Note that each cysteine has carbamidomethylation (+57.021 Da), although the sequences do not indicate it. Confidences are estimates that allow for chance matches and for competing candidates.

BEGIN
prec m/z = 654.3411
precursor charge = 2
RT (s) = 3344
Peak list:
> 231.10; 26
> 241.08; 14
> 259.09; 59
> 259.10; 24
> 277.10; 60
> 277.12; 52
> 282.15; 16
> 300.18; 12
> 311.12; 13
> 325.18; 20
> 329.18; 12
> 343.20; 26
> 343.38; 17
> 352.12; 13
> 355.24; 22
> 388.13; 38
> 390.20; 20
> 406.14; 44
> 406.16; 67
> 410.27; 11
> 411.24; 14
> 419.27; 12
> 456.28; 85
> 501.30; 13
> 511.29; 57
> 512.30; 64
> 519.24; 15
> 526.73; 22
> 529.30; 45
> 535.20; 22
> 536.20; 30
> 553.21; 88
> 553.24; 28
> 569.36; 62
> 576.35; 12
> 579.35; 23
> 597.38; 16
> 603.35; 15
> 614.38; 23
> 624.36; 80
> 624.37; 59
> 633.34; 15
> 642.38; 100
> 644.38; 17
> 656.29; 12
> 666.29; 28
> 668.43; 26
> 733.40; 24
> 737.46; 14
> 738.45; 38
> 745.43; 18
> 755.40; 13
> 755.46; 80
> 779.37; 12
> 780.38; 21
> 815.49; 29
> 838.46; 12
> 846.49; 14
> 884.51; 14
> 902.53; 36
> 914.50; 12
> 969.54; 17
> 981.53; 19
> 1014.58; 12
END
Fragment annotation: 277.10 y2+, 406.14 y3+, 553.21 y4+, 666.29 y5+, 779.37 y6+, 300.18 b3+, 529.30 b5+, 642.38 b6+, 755.46 b7+, 902.53 b8+, 259.09 y2-H2O+, 388.13 y3-H2O+, 535.20 y4-H2O+, 511.29 b5-H2O+, 624.37 b6-H2O+, 737.46 b7-H2O+, 738.45 b7-NH3+, 884.51 b8-H2O+, 614.38 a6+, 259.10 internal FE-H2O, 277.12 internal FE, 325.18 internal LTQ-H2O, 343.20 internal LTQ, 390.20 internal IFE, 406.16 internal FEE, 519.24 internal IFEE
Matches:
- SVLTQIIFEEE (confidence 0.99)
Modified residues: none; Theoretical neutral mass: 1306.6656 Da; Precursor mass error: +1.5 ppm; Explained intensity: 54%; Cleavages seen: 6 of 10; Measured neutral mass: 1306.668 Da; Order not shown by the fragments: S1-L3, T4-Q5

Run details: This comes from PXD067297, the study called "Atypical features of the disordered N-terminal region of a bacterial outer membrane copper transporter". The sample comes from Caulobacter vibrioides NA1000. Experimental condition: strain: NA1000; medium: PYE. Protease for the digest: trypsin. Acquisition was done on timsTOF Pro.